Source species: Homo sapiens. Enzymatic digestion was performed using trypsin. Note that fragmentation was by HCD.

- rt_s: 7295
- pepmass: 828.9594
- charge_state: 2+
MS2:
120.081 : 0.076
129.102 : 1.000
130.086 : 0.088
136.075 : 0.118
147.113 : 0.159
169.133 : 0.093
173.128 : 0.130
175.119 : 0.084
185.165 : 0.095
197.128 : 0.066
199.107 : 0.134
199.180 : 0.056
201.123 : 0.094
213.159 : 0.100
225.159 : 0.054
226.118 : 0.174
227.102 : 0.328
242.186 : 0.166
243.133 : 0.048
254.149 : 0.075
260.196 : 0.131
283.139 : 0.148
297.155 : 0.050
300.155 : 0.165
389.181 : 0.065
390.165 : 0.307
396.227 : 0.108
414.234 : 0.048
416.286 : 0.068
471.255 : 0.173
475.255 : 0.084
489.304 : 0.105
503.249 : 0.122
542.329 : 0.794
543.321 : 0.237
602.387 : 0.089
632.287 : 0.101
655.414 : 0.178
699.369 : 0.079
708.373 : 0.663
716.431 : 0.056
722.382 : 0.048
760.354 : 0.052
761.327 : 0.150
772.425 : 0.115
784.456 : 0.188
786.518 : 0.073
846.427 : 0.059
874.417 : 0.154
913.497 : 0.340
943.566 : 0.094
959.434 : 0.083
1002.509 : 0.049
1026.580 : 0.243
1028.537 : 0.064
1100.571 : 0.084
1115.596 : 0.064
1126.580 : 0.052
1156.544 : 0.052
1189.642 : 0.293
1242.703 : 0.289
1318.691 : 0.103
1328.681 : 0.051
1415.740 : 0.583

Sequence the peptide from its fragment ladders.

Precursor m/z 828.9594 at 2+ works out to 1655.904 Da neutral mass.

Stepping through the y ions from the C-terminus, beginning from water plus a proton (19.018):
y1 147.113: +128.095 = K
y2 260.196: +113.083 = L/I
y ion 542.329: +282.133 = a stretch that the mass alone does not identify
y ion 655.414: +113.085 = L/I
y ion 784.456: +129.042 = E
y ion 913.497: +129.041 = E
y ion 1026.580: +113.083 = L/I
y ion 1189.642: +163.062 = Y
y ion 1318.691: +129.049 = maybe E
y ion 1415.740: +97.049 = P
From the last y ion to the intact peptide (MH+): 241.17 = a mass that would fit K + L/I

From the N-terminus, the b series, with one proton (1.007) as its origin:
b2 242.186: +241.179 = a mass that would fit K + L/I
b ion 1002.509: +760.323 = a stretch that the mass alone does not identify
b ion 1115.596: +113.087 = L/I

Putting the steps together: (241.179 Da)P(129.049 Da)YLEEL(282.133 Da)LK. This is not a full sequence. L is written for L/I.

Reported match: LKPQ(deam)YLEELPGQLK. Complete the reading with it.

- LK: calculated 241.179, observed 241.179
- Q(deam): calculated 129.043, observed 129.049
- PGQ: calculated 282.133, observed 282.133
Total: 1655.913 Da calculated, 1655.904 Da from the precursor.

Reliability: confident, 99%
Peak annotations: {"147.113": "y1 +K", "260.196": "y2 +L", "542.329": "y5 +PGQ", "655.414": "y6 +L", "784.456": "y7 +E", "913.497": "y8 +E", "1026.580": "y9 +L", "1189.642": "y10 +Y", "1318.691": "y11 +Q(deam)", "1415.740": "y12 +P", "708.373": "y12++", "772.425": "y13++ +K", "242.186": "b2 +LK", "1002.509": "b8", "1115.596": "b9 +L", "699.369": "b12++ +PGQ", "129.102": "y1-H2O", "130.086": "y1-NH3", "225.159": "b2-NH3", "199.107": "internal PQ(deam)-CO", "227.102": "internal PQ(deam)", "243.133": "internal LE", "283.139": "internal PGQ", "390.165": "internal PQ(deam)Y", "396.227": "internal LPGQ", "503.249": "internal PQ(deam)YL", "136.075": "immonium Y"}